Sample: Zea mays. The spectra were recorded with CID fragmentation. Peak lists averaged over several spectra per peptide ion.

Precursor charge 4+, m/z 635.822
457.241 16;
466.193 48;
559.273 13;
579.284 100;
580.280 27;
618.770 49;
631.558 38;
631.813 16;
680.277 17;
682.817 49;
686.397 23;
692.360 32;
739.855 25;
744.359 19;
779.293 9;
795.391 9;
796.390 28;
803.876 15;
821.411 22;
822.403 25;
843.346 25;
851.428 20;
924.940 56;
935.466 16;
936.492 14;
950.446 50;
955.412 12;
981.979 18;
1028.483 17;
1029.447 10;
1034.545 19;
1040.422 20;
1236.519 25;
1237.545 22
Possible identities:
1. HAQEIIEELLKPVDESHDFYK	almost certain
Modified residues: none | Formula: C115H174N28O37 | Matched intensity: 65% | Bond coverage: 10 of 20 | Order not fixed by the main ion series: H1-E4, P12-V13, D14-D18, Y20-K21
Peaks accounted for: 457.241 y3 | 466.193 b4 | 579.284 b5 | 580.280 b10-NH3(2+) | 618.770 y10(2+) | 631.558 parent-NH3(4+) | 631.813 parent-NH3(4+) M+1 | 682.817 y11(2+) | 692.360 b6 | 744.359 b19(3+) | 821.411 b7 | 851.428 y14-H2O(2+) | 924.940 y15(2+) | 950.446 b8 | 1040.422 y8 | 1236.519 y10